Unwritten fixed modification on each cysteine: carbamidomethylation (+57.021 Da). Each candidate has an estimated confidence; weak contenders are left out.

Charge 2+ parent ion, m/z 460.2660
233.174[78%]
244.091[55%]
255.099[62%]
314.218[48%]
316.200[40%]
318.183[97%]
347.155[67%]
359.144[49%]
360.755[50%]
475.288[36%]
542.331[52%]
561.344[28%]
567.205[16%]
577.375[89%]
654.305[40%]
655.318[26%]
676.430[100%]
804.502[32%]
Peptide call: DQLFVVAK
Assignment confidence: 35%
Next best: another sequence or form (65%)
Observed mass: 918.517 Da
Peak labels: b2 at 244.091; y6 at 676.430; y7 at 804.502

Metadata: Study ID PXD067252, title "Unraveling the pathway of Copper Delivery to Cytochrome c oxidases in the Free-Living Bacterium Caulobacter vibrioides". Sample origin: Caulobacter vibrioides NA1000. The sample: strain: NA1000; material: whole cells. Digestion of the proteins employed trypsin. Spectra were acquired on timsTOF Pro.